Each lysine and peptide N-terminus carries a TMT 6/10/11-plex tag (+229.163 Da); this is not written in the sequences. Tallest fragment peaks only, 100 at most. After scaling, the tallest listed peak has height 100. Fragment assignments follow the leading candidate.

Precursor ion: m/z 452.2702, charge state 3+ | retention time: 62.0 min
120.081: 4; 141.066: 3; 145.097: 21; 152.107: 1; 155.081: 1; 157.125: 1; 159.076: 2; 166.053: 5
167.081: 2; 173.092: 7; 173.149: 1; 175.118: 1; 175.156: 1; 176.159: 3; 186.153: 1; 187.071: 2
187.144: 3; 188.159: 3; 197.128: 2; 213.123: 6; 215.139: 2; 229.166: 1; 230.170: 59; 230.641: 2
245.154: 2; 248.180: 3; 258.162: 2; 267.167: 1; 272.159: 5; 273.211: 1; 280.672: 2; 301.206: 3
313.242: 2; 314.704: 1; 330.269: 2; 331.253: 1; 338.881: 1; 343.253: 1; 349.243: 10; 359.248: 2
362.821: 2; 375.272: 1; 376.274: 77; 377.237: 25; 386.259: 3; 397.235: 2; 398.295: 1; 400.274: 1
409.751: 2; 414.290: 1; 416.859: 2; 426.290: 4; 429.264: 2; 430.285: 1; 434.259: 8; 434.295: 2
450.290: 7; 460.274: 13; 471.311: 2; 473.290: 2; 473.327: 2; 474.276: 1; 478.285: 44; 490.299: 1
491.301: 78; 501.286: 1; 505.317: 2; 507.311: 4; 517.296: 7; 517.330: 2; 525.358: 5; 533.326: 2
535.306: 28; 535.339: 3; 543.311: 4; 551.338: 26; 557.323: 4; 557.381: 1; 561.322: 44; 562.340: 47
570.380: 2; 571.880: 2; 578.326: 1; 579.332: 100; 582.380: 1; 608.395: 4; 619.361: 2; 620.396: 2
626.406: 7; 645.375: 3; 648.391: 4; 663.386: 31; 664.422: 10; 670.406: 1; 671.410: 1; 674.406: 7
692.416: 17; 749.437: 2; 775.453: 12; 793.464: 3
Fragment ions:
m/z 376.274: y1 +K
m/z 491.301: y2 +D
m/z 562.340: y3 +A
m/z 663.386: y4 +T
m/z 377.237: b1 +F
m/z 478.285: b2 +T
m/z 579.332: b3 +T
m/z 692.416: b4 +I
m/z 793.464: b5 +T
m/z 359.248: y1-NH3
m/z 473.290: y2-H2O
m/z 474.276: y2-NH3
m/z 645.375: y4-H2O
m/z 460.274: b2-H2O
m/z 561.322: b3-H2O
m/z 674.406: b4-H2O
m/z 775.453: b5-H2O
m/z 349.243: a1
m/z 450.290: a2
m/z 551.338: a3
m/z 664.422: a4
m/z 145.097: int(TA-CO)
m/z 155.081: int(TA-H2O)
m/z 159.076: int(AD-CO)
m/z 173.092: int(TA)
m/z 187.071: int(AD)
m/z 187.144: int(TI-CO)
m/z 197.128: int(TI-H2O)
m/z 215.139: int(TI)
m/z 120.081: imm F
m/z 230.170: intact tag
Proposed sequence: FTTITADK
Posterior probability: 99%
Mods: only the fixed ones
Molecular formula: C56[13C]8H105N11[15N]2O18
Calculated mass: 1353.7910 Da
Share of listed intensity explained: 78%
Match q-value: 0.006
Neutral mass: 1353.789 Da

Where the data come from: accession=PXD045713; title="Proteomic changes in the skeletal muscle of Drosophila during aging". The origin of the sample is Drosophila melanogaster. Sample details: run type: fraction series; strain: w1118; material: thorax (skeletal muscle), male; mixed conditions: age 1 week and 8 weeks; fraction: 2. The digest was prepared with trypsin. MS/MS on Orbitrap Fusion, fragmentation by HCD.